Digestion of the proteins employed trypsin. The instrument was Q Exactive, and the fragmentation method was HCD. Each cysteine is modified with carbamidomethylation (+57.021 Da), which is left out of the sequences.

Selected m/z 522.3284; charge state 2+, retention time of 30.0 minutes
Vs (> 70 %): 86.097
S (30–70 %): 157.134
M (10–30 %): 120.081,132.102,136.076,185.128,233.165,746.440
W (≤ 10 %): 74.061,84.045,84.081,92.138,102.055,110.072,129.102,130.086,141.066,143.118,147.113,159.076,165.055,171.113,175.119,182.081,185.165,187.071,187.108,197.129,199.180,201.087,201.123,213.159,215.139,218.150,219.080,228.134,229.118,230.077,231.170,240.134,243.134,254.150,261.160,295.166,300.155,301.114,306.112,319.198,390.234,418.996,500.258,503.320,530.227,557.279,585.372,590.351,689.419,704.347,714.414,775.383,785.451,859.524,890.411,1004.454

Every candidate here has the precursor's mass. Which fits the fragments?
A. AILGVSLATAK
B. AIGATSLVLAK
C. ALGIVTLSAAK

The answer is A. How many b and y ions does each candidate match? 10 for A, 4 for B and 6 for C.

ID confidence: 0.99
Peaks accounted for: 86.097 is imm L/I; 157.134 is a2; 185.128 is b2; 746.440 is y8; 859.524 is y9; 143.118 is internal LG-CO; 590.351 is y6; 129.102 is y1-H2O; 319.198 is y3; 201.123 is y2-NH3; 84.081 is imm K-NH3; 147.113 is y1; 689.419 is y7; 171.113 is internal LG; 390.234 is y4; 74.061 is imm T; 130.086 is y1-NH3; 218.150 is y2; 503.320 is y5; 187.108 is internal VS